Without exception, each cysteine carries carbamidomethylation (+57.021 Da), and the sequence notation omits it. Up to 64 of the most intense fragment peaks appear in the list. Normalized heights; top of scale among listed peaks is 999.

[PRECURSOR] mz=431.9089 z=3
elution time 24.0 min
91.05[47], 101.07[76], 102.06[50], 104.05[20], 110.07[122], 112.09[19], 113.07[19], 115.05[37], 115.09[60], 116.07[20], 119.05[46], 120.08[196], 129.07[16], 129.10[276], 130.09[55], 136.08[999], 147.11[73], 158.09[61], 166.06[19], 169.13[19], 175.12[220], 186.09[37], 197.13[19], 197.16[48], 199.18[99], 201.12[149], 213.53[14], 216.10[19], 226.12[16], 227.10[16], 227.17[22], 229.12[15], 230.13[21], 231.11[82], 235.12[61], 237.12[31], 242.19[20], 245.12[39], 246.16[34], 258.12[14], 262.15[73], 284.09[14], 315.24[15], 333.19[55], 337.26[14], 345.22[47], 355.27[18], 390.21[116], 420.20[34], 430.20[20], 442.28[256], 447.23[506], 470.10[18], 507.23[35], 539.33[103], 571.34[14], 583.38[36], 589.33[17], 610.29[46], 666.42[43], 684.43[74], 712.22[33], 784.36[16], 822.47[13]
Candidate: KIIIDTYGGASR
Certainty: 99%
Other contenders: nothing close
Molecular formula: C57H96N16O18; Calculated monoisotopic mass: 1292.7089 Da; Mass error: -3.1 ppm; Matched intensity: 59%; Bond coverage: 9 of 11; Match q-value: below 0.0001
Assigned peaks: 175.12 [y1], 262.15 [y2], 333.19 [y3], 390.21 [y4], 447.23 [y5], 610.29 [y6], 242.19 [b2], 355.27 [b3], 583.38 [b5], 684.43 [b6], 158.09 [y1-17], 245.12 [y2-17], 430.20 [y5-17], 337.26 [b3-18], 169.13 [b3-18^2], 666.42 [b6-18], 101.07 [int. GA-28], 115.05 [int. GG], 129.07 [int. GA], 186.09 [int. GGA], 199.18 [int. II-28], 201.12 [int. ID-28], 216.10 [int. GAS], 227.17 [int. II], 229.12 [int. ID], 112.09 [imm(R-17)], 136.08 [imm(Y)]

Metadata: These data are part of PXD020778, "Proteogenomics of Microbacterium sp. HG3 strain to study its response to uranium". Sample: Microbacterium sp. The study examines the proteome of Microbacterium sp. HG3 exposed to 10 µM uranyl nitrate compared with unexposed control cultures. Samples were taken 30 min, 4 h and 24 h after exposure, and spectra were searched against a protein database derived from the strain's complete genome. Proteolytic enzyme: trypsin. The instrument used was Q Exactive HF.